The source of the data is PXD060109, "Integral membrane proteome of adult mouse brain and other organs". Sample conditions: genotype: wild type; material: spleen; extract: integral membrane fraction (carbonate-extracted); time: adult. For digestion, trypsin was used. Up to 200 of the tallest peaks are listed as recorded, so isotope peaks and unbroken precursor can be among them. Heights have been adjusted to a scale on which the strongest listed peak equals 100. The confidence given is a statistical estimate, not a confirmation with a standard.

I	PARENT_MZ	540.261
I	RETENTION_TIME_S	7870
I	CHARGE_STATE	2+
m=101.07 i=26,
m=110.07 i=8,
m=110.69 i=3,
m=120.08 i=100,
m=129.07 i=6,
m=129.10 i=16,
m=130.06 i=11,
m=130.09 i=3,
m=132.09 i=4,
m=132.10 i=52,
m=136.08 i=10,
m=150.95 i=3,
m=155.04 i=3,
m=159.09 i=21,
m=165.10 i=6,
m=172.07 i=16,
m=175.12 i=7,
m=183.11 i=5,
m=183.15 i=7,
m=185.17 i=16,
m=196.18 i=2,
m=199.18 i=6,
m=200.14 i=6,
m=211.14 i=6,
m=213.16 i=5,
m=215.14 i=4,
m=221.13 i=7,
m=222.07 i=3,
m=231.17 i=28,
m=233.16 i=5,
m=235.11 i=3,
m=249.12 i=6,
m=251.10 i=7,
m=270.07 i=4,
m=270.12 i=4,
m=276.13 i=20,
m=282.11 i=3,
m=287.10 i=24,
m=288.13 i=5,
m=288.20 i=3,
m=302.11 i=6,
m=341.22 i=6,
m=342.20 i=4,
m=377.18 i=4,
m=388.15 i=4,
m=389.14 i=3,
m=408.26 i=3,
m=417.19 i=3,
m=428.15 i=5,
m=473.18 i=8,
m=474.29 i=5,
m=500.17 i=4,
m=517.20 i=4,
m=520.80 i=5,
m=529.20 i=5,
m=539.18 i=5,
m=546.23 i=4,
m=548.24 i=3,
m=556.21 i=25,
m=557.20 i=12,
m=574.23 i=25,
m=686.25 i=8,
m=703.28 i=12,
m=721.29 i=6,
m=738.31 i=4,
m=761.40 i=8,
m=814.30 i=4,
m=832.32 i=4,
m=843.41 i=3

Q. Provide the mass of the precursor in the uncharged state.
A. Taking the proton mass 1.00728 off the m/z and then multiplying by 2 gives 1078.507 Da.

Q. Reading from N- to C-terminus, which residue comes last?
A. Leucine or isoleucine, L/I.

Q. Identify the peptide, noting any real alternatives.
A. NGDWTFQVL
Confidence: 99%

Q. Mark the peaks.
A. imm. Q (101.07), imm. F (120.08), y1 (132.10), b2-NH3 (155.04), imm. W (159.09), b2 (172.07), y2-H2O (213.16), int. TF-CO (221.13), y2 (231.17), int. TF (249.12), b3-NH3 (270.07), int. FQ (276.13), b3 (287.10), int. WT (288.13), int. DW (302.11), y3-H2O (341.22), y3-NH3 (342.20), int. TFQ (377.18), b4 (473.18), a5 (546.23), b5-H2O (556.21), b5-NH3 (557.20), b5 (574.23), b6-H2O (703.28), b6 (721.29), b7-NH3 (832.32)

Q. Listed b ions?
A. b2, b3, b4, b5 and b6.

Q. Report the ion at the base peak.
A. The identity of the m/z 120.08 peak is imm. F: the immonium ion of phenylalanine.

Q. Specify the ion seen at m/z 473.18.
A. That peak, m/z 473.18, is b4: the first 4 residues (NGDW), charge 1+.